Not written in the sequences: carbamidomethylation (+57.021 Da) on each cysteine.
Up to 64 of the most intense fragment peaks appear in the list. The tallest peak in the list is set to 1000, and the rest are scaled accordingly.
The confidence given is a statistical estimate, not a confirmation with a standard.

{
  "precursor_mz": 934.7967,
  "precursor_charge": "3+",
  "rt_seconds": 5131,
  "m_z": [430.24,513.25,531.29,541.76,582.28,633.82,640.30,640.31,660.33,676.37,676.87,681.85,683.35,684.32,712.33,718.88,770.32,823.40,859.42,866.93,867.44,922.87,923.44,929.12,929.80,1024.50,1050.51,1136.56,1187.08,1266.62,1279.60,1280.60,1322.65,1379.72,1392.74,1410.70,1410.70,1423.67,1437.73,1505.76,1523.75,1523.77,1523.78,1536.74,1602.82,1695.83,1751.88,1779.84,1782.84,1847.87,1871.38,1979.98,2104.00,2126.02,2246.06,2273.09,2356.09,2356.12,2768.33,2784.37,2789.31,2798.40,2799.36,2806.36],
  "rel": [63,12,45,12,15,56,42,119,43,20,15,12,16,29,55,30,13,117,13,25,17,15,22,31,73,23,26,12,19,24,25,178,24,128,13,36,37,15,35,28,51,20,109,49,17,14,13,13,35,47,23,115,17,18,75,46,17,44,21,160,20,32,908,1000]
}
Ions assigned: [(430.24, "y4"), (531.29, "y5"), (633.82, "b11(2+)"), (640.30, "y11(2+)"), (660.33, "y6"), (681.85, "b12-NH3(2+)"), (712.33, "y13(2+)"), (718.88, "b13(2+)"), (823.40, "y7"), (867.44, "b16-H2O(2+)"), (929.12, "precursor-NH3(3+)"), (1136.56, "b20(2+)"), (1187.08, "b21(2+)"), (1266.62, "b11"), (1279.60, "y11"), (1379.72, "b12"), (1423.67, "y13"), (1505.76, "b14-H2O"), (1523.77, "b14"), (1536.74, "y14"), (1602.82, "b15-H2O"), (1751.88, "b16"), (1979.98, "b18"), (2126.02, "b19-NH3"), (2356.12, "b21-NH3")]
Potential peptides:
  IAIMHLGCIEQIGSPMDIYETPASR 90%
PTMs: only the fixed ones | Calculated mass: 2801.3550 Da | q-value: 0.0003 | Neutral mass: 2801.368 Da | Order not shown by the fragments: I1-Q11, P15-M16, D17-I18, P22-R25

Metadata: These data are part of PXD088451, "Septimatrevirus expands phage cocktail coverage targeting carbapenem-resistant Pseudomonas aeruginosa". The protease here was trypsin. Data acquired on timsTOF HT.